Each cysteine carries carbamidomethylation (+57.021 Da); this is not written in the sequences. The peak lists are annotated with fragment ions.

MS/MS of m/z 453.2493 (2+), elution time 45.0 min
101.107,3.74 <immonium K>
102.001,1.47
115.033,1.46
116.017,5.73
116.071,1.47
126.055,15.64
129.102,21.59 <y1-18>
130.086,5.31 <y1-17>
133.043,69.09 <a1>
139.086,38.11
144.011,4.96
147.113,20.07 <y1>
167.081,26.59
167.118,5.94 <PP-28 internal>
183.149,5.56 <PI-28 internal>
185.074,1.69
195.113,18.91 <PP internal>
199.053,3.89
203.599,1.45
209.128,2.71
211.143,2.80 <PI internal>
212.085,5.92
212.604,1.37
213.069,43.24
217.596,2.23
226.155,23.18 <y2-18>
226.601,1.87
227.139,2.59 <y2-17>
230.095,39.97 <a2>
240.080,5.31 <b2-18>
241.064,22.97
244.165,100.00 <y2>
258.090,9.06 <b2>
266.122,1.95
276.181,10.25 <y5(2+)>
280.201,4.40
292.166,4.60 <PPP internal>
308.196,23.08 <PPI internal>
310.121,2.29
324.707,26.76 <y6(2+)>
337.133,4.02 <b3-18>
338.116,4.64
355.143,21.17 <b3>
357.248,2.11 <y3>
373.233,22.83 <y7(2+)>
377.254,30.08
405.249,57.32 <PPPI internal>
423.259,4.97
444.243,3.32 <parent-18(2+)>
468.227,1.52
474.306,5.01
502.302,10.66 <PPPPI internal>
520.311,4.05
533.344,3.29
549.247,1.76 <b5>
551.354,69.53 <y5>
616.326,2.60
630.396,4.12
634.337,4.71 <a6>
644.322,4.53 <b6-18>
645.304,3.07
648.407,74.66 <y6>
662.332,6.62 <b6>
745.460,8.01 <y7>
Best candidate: CPPPPIPK - confident
Precursor error: -0.0 ppm | Share of listed intensity explained: 73% | Bonds covered: 6 of 7 | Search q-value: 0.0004 | Protein: Beta-2-glycoprotein 1 (APOH, F6Z041) | Measured neutral mass: 904.484 Da

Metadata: This sample is of Equus caballus origin. Sample conditions: material: pregnant mare serum gonadotropin product; product: company D. Proteolysis: trypsin. Acquisition was done on Q Exactive.